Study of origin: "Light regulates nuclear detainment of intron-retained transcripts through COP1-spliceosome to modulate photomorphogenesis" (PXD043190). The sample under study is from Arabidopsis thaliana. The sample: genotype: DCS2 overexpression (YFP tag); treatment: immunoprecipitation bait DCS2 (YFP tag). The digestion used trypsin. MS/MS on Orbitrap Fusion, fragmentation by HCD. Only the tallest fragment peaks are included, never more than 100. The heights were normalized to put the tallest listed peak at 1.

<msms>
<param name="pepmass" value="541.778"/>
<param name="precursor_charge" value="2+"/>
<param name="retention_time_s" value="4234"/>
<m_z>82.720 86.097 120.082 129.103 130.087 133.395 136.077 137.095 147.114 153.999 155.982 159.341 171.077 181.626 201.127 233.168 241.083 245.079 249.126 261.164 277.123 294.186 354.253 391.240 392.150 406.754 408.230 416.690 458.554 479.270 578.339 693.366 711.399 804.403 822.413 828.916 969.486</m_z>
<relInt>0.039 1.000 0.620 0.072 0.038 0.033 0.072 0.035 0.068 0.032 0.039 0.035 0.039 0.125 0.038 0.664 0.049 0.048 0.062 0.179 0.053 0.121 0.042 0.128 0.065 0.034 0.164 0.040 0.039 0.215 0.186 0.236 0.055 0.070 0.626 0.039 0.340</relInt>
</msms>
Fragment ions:
  147.114 y(1) +K
  294.186 y(2) +F
  408.230 y(3) +N
  479.270 y(4) +A
  578.339 y(5) +V
  693.366 y(6) +D
  822.413 y(7) +E
  969.486 y(8) +F
  261.164 b(2) +IF
  129.103 y(1)-H2O
  130.087 y(1)-NH3
  804.403 y(7)-H2O
  233.168 a(2)
  245.079 internal ED
  249.126 internal FE-CO
  277.123 internal FE
  392.150 internal FED
  86.097 imm L/I
  120.082 imm F
Assignment: IFEDVANFK
ID confidence: confident, 99%
Next best: none
Modified residues: none
Formula: C51H75N11O15
Intensity explained: 84%
Bond coverage: 8 of 8
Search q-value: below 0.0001